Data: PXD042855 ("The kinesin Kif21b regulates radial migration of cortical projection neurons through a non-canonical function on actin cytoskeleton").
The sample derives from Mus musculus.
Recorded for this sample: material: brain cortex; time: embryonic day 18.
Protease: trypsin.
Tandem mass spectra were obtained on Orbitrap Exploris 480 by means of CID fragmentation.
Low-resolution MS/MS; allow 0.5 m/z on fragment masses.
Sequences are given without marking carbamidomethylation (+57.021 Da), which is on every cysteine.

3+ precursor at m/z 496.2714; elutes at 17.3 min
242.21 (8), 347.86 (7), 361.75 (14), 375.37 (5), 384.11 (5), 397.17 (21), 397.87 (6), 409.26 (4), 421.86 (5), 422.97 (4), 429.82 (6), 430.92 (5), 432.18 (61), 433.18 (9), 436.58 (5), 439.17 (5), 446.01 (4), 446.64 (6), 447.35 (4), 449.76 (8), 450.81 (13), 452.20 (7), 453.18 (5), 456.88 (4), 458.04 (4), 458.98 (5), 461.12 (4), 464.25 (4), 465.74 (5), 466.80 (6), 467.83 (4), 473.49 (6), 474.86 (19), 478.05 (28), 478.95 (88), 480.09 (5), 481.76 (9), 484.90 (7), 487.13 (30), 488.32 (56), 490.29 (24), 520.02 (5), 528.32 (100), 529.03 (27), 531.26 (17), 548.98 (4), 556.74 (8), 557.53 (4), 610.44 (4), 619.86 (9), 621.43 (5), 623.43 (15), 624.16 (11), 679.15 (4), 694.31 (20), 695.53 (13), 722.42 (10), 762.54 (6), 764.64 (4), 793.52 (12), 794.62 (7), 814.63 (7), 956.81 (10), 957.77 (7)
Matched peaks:
mz,ion
528.32,b10++
478.95,b9++
432.18,y4
490.29,p-H2O+++
397.17,b8++
694.31,y6
531.26,y5
623.43,y12++
361.75,b7++
793.52,b8
722.42,b7
433.18,y4 iso1
556.74,b11++
242.21,b2
452.20,b4
794.62,b8 iso1
621.43,b12++
Candidate: LQPLAQAAYVGEAR
Certainty: 99%
Competing matches: none found
Modifications: none | Theoretical neutral mass: 1485.7940 Da | Explained intensity: 51% | Bonds covered: 8 of 13 | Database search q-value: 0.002 | Taxon: Mus musculus | Observed mass: 1485.792 Da